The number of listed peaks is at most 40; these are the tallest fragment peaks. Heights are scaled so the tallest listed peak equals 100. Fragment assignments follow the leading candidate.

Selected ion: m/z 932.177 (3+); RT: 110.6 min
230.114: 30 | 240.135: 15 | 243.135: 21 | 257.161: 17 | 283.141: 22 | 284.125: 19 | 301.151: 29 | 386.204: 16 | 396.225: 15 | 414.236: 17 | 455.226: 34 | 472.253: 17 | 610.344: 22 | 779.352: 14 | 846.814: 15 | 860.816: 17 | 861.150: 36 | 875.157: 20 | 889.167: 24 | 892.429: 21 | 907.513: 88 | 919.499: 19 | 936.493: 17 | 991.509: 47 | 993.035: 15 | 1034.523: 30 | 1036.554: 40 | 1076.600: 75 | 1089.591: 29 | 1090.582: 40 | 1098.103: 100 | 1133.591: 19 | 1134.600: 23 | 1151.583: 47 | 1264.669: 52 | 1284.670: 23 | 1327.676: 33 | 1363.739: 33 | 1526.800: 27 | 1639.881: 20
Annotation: 283.141 = int. ATQ-H2O | 301.151 = int. ATQ | 386.204 = int. QIGS | 396.225 = b4-H2O+ | 414.236 = b4+ | 610.344 = y5+ | 907.513 = y8+ | 1036.554 = y9+ | 1134.600 = y21++ | 1151.583 = y10+ | 1264.669 = y11+ | 1363.739 = y12+ | 1526.800 = y13+ | 1639.881 = y14+
Call: LATQIGSNLTGVLYVLDEPSIGLHQR (high)
Mods: none; Chemical formula: C124H204N34O39; Calculated mass: 2793.5025 Da; Share of listed intensity explained: 38%; Cleavages seen: 10 of 25; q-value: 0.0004; Neutral mass: 2793.509 Da; Stretches of unproven order: L1-Q4, G6-V12, P19-I21, G22-R26

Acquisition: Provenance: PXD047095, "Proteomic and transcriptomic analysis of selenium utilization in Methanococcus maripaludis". organism=Methanococcus maripaludis. Experimental condition: strain: JJ (DSM 2067); genome: CP026606; material: cells; medium: McSe medium. Digestion protease: trypsin. The instrument was Q Exactive, and the fragmentation method was HCD.